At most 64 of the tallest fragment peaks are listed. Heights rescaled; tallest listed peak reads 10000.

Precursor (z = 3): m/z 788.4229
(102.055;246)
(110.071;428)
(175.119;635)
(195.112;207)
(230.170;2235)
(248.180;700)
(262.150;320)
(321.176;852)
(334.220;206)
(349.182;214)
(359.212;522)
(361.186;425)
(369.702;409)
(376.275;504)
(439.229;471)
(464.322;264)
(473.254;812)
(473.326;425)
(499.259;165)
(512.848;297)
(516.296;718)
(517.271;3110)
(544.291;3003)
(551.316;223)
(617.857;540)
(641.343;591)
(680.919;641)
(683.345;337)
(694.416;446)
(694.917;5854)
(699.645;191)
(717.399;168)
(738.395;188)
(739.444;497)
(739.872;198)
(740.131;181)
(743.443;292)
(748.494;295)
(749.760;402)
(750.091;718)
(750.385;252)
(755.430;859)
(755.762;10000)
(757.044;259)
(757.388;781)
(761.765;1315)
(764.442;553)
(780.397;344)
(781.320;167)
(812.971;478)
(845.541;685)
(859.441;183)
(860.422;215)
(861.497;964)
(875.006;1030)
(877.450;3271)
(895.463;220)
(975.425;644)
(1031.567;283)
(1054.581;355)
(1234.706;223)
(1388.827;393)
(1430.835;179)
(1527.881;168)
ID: [TMT6plex]-ENAPPPPVK[TMT6plex]PPPS[Phospho]PASSR
Confidence in the match: almost certain, 99%
Modified residues: a TMT 6/10/11-plex tag on the N-terminus, a TMT 6/10/11-plex tag on K9 and phosphorylation on S13 | Formula: C97[13C]8H170N25[15N]2O32P | Calculated monoisotopic mass: 2362.2452 Da | Precursor mass error: +0.7 ppm | Matched intensity: 76% | Bonds covered: 13 of 17 | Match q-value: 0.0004 | Source protein: WAS/WASL-interacting protein family member 2b (wipf2b, Q6IR48) | Residues: 222-239 | Organism: Danio rerio | Order taken from the database: P6-V8, P12-S13, P14-A15
Ion assignments:
102.06	E immonium
175.12	y1
195.11	int(PP)
230.17	tag ion
262.15	y2
349.18	y3
359.21	b1
439.23	y9-H3PO4 2+
473.25	b2
499.26	y5-H2O
516.30	a3
517.27	y5
544.29	b3
617.86	y10-H3PO4 2+
641.34	b4
683.35	y7-H3PO4
694.92	b9 2+
738.40	b5
743.44	b10 2+
748.49	int(PPPVK[TMT6plex])
755.76	p-H3PO4 3+
764.44	y13-H3PO4 2+
780.40	y8-H3PO4
781.32	y7
812.97	y14-H3PO4 2+
845.54	int(PPPPVK[TMT6plex])
861.50	y15-H3PO4 2+
875.01	b13-H3PO4 2+
877.45	y9-H3PO4
975.43	y9
1031.57	b8
1234.71	y10-H3PO4
1388.83	b9
1430.84	y12-H3PO4
1527.88	y13-H3PO4

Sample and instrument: Organism of origin: Danio rerio. Experimental condition: material: liver; extract: IMAC phosphopeptide enrichment; tmt mix: wild type and elovl6 knockout livers. Enzymatic digestion was performed using trypsin. MS2 spectra: HCD, acquired on Q Exactive Plus.